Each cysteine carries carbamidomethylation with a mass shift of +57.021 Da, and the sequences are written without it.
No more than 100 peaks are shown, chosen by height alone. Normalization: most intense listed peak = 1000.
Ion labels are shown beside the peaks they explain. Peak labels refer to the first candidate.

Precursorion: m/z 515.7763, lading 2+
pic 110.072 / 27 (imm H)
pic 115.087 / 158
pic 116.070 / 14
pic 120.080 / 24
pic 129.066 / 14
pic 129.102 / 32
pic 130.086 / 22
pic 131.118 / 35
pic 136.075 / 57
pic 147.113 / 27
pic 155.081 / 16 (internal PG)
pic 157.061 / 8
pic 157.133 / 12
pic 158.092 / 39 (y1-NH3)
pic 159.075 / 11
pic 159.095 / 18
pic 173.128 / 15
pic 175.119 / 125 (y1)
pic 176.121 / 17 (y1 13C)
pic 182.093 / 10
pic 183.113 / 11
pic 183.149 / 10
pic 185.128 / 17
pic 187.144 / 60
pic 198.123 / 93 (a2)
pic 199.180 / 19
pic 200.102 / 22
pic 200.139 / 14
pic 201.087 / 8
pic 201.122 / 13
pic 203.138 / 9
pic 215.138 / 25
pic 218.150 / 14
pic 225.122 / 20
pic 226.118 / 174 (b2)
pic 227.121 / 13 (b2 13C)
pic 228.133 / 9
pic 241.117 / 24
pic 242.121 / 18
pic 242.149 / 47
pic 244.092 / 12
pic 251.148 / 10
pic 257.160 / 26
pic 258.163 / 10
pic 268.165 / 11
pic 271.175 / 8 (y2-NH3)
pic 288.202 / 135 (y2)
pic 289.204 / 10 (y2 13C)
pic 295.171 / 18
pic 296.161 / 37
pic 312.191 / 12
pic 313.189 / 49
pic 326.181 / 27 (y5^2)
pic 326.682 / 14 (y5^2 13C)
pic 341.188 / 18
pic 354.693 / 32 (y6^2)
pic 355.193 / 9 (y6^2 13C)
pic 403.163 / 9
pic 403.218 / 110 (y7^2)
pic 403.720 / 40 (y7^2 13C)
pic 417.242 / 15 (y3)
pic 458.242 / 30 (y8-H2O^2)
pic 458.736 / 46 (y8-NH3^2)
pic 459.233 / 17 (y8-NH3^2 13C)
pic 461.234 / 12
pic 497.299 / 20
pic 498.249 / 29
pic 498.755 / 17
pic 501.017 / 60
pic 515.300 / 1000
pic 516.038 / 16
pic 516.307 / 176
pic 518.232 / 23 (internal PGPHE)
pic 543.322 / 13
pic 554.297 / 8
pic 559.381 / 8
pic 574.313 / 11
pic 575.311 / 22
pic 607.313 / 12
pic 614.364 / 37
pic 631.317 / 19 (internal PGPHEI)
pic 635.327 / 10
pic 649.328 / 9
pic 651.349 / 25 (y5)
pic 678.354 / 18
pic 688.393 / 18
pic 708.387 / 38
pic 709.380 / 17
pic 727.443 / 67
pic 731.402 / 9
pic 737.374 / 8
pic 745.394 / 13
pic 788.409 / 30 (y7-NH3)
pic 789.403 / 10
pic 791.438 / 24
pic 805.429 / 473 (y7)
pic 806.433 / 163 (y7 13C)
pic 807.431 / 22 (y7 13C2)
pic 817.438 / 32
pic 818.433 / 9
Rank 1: PQPGPHEIR (confident, 99%)
Modified residues: none
Error: +2.4 ppm
Intensity explained: 39%
Cleavages seen: 6 of 8
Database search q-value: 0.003
Measured neutral mass: 1029.538 Da

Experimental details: The proteins had been digested by trypsin. Acquisition: HCD on Q Exactive.